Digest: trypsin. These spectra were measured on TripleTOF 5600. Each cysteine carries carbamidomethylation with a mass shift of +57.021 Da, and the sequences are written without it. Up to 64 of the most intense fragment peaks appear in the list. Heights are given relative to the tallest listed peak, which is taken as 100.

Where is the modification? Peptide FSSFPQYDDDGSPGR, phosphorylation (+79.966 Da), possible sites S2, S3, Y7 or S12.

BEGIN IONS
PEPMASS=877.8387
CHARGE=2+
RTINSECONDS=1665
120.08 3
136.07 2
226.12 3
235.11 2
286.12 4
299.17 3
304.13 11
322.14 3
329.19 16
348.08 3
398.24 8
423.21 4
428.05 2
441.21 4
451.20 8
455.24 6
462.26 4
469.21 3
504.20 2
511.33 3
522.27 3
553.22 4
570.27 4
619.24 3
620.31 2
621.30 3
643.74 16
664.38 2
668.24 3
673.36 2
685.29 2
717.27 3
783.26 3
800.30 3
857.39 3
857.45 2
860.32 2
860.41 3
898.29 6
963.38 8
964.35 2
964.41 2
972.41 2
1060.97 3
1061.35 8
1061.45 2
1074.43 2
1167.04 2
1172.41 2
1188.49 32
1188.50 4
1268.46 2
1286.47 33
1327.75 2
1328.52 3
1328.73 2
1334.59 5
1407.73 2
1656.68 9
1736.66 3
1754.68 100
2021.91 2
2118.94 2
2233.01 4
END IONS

Placement on S12 fits y5 at 553.22, y7 at 783.26 and y8 at 898.29; placement on Y7 does not. There is a fit between y11++ at 643.74, y9 at 1061.35 and y11 at 1286.47 and S12, and none between y11++ at 643.74, y9 at 1061.35 and y11 at 1286.47 and S3. Placement on S12 fits y11++ at 643.74, y9 at 1061.35 and y11 at 1286.47; placement on S2 does not. The modified site is S12, giving FSSFPQYDDDGS(ph)PGR.

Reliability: 0.99
Peak labels: 329.19 -> y3, 553.22 -> y5, 668.24 -> y6, 783.26 -> y7, 898.29 -> y8, 1061.35 -> y9, 1286.47 -> y11, 643.74 -> y11++, 717.27 -> y12++, 235.11 -> b2, 322.14 -> b3, 469.21 -> b4, 857.39 -> b7, 972.41 -> b8, 455.24 -> y5-H3PO4, 570.27 -> y6-H3PO4, 685.29 -> y7-H3PO4, 800.30 -> y8-H3PO4, 963.38 -> y9-H3PO4, 1188.49 -> y11-H3PO4, 1268.46 -> y11-H2O, 304.13 -> b3-H2O, 451.20 -> b4-H2O, 1328.52 -> b12-H3PO4, 1754.68 -> precursor, 226.12 -> int. PQ, 619.24 -> int. PQYDD, 120.08 -> immonium F